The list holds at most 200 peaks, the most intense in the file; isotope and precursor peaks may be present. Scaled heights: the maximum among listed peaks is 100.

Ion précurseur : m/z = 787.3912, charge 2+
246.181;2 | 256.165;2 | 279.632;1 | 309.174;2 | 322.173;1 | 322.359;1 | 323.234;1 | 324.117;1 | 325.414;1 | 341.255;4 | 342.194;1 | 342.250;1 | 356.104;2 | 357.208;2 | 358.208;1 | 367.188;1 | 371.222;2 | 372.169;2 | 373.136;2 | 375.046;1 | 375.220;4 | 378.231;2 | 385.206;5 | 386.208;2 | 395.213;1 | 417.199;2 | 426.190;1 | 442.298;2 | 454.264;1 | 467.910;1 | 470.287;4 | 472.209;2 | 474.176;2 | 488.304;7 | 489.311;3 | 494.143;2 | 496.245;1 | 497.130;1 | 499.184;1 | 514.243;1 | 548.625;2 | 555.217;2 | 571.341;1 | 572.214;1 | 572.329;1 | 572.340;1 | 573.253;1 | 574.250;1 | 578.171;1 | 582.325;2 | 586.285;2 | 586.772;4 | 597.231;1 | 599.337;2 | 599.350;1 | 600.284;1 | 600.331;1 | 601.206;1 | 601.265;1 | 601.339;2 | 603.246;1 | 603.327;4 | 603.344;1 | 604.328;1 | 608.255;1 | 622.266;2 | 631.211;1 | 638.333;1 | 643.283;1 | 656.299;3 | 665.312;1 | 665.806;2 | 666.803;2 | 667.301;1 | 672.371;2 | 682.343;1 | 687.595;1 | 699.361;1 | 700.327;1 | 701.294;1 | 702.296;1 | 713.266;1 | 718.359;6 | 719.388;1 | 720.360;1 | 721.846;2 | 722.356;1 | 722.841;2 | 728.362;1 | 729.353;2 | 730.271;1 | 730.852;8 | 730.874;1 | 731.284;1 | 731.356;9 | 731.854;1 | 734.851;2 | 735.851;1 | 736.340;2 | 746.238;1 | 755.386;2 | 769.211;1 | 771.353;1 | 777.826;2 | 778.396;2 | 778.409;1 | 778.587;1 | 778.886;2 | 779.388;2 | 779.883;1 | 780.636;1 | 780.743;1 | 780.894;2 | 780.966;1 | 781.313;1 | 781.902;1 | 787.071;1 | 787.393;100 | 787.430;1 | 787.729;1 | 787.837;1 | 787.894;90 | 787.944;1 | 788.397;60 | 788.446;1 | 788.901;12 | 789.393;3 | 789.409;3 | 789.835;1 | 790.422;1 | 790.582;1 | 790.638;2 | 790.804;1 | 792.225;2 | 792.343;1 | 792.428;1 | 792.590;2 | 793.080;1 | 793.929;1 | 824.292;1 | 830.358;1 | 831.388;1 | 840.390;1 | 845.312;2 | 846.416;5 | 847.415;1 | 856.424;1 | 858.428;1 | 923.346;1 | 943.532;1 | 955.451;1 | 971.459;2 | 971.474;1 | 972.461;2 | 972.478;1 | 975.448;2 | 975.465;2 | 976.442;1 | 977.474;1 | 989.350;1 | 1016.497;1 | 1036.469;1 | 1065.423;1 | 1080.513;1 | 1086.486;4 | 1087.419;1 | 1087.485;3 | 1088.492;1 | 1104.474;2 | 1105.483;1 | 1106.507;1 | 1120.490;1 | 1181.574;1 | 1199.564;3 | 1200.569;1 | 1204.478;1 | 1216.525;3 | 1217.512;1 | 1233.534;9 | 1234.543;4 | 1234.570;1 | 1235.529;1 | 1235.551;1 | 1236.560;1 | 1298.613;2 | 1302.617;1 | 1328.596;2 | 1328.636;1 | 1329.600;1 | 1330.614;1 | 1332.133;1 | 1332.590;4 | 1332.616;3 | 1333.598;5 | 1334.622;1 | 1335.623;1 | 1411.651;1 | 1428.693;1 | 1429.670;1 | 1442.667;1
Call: LKVEEEQDDIEVK (prob. 99%)
Modifications: none; Elemental formula: C67H112N16O27; Monoisotopic mass: 1572.7883 Da; Mass error: -13.0 ppm; Matched intensity: 39%; Bond coverage: 11 of 12; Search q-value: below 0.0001
Ions assigned:
- y2, 246.181
- b3, 341.255
- y3-H2O, 357.208
- y3, 375.220
- a4, 442.298
- b4, 470.287
- y4, 488.304
- y4 13C, 489.311
- a5, 571.341
- b5, 599.337
- b10++, 600.284
- y5, 603.327
- y5 13C, 604.328
- b11-NH3++, 656.299
- y6, 718.359
- y12-H2O++, 721.846
- y12++, 730.852
- y12++ 13C, 731.356
- y12++ 13C2, 731.854
- p-H2O++, 778.396
- p-NH3++, 778.886
- p-NH3++ 13C, 779.388
- p++, 787.393
- y7, 846.416
- y7 13C, 847.415
- b7, 856.424
- b8, 971.459
- b8 13C, 972.461
- y8, 975.465
- b9, 1086.486
- b9 13C, 1087.485
- b9 13C2, 1088.492
- b10-H2O, 1181.574
- b10, 1199.564
- b10 13C, 1200.569
- y10-NH3, 1216.525
- y10, 1233.534
- y10 13C, 1234.543
- y10 13C2, 1235.551
- y10 13C3, 1236.560
- b11, 1328.636
- y11, 1332.616
- y12-H2O, 1442.667

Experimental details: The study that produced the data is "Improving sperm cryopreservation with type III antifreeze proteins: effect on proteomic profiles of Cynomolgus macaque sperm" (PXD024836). Conditions of this sample: organism: Macaca fascicularis; material: sperm. Proteolytic enzyme: trypsin. For these measurements the instrument was timsTOF Pro.